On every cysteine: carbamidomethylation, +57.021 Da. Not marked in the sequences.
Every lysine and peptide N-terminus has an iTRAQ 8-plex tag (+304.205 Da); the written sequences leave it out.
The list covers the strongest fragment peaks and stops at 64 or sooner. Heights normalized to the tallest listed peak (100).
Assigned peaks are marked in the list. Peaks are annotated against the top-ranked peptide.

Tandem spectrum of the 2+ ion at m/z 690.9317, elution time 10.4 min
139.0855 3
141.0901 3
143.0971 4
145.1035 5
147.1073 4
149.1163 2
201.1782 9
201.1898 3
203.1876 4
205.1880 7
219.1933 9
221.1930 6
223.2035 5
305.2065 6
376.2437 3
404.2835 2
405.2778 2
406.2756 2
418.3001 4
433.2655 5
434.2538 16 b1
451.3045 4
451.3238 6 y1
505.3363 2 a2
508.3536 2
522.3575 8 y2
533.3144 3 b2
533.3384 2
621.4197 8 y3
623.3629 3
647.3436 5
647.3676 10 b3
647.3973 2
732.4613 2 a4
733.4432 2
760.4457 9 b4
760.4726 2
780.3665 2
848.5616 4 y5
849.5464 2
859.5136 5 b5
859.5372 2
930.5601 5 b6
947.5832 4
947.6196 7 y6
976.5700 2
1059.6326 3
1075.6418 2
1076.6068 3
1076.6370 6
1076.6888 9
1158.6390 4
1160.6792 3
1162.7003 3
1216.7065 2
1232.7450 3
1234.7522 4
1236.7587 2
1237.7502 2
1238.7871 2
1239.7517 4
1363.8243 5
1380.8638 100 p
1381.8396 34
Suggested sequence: EVNIVAK 99%
Mods: only the fixed ones; Chemical formula: C48[13C]14H109N15[15N]2O17; Theoretical neutral mass: 1379.8598 Da; Precursor mass error: -7.9 ppm; Share of listed intensity explained: 46%; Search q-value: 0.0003; Neutral mass: 1379.849 Da; Order not fixed by the main ion series: none

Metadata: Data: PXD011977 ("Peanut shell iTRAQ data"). The sample was prepared from Arachis hypogaea. Sample details: run type: fraction series; material: shell; extract: high-pH reversed-phase peptide fraction; itraq channels: mixed treatment conditions. Proteins were proteolysed with trypsin. Mass spectrometer: TripleTOF 5600.